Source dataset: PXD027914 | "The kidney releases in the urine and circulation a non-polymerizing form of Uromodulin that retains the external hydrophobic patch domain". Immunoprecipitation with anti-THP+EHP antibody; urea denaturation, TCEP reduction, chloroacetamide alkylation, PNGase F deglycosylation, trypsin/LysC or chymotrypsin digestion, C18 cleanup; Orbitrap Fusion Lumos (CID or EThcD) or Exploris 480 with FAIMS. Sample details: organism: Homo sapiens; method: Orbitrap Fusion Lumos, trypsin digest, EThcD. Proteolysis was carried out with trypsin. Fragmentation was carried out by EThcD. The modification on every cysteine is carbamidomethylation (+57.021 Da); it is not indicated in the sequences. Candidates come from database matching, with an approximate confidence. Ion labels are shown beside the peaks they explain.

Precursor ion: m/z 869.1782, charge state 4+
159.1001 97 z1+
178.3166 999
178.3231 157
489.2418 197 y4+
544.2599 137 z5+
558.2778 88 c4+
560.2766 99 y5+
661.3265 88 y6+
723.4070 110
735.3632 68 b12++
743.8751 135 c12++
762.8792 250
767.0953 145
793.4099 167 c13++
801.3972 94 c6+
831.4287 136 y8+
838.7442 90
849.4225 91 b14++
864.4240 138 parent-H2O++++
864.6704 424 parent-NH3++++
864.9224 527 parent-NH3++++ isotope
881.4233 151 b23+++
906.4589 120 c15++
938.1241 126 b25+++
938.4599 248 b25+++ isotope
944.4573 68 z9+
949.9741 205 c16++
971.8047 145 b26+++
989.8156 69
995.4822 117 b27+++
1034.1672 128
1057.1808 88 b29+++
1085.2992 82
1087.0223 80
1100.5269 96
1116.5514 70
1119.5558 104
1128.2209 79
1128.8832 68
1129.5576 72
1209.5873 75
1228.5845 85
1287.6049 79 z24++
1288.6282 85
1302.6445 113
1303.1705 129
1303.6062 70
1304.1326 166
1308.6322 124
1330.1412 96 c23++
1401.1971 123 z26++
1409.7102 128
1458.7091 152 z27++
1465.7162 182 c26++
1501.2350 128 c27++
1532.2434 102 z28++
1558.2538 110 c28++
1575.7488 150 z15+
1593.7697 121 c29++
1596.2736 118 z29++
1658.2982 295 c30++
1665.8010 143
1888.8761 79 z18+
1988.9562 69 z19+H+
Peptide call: QHQFDKVEMVQVVEPSTSMQALEGLTANAER as its M+1 isotope
Posterior probability: 90%
Mods: none
Elemental formula: C147H238N42O51S2
Calculated monoisotopic mass: 3471.6763 Da
Matched intensity: 60%